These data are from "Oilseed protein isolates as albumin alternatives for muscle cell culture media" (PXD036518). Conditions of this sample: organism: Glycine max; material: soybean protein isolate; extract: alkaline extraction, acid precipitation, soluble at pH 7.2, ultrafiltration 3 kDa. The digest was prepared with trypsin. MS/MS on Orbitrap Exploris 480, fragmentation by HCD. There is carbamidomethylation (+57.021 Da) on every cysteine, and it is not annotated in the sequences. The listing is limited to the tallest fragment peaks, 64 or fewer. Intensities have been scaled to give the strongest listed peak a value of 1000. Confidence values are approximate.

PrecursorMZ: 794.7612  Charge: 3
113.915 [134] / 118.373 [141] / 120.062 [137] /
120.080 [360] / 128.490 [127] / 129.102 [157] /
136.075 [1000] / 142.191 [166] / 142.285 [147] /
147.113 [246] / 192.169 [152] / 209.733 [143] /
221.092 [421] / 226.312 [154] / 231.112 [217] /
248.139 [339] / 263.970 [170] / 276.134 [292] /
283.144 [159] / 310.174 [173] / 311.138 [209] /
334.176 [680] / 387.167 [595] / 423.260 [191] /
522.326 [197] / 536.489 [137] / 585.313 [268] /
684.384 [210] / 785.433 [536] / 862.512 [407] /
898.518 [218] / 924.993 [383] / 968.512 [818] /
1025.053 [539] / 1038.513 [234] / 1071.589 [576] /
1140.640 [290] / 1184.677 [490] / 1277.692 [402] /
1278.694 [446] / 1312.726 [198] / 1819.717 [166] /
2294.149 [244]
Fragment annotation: 120.080 = F immonium | 129.102 = y1-H2O | 136.075 = Y immonium | 147.113 = y1 | 221.092 = b2 | 334.176 = b3 | 585.313 = y5 | 684.384 = y6 | 785.433 = y7 | 898.518 = y8 | 924.993 = y16^2+ | 968.512 = y17^2+ | 1025.053 = y18^2+ | 1140.640 = y10 | 1277.692 = y11 | 1278.694 = y11 M+1
Plausible peptides:
1) YGIISTEDLIHEIITVGPHFK, 0.99
Elemental formula: C111H172N26O32; Backbone bonds with an ion: 11 of 20; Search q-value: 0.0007; Measured neutral mass: 2381.262 Da; Residues the ladder does not order: Y1-G2, T6-I10, E12-I13, G17-F20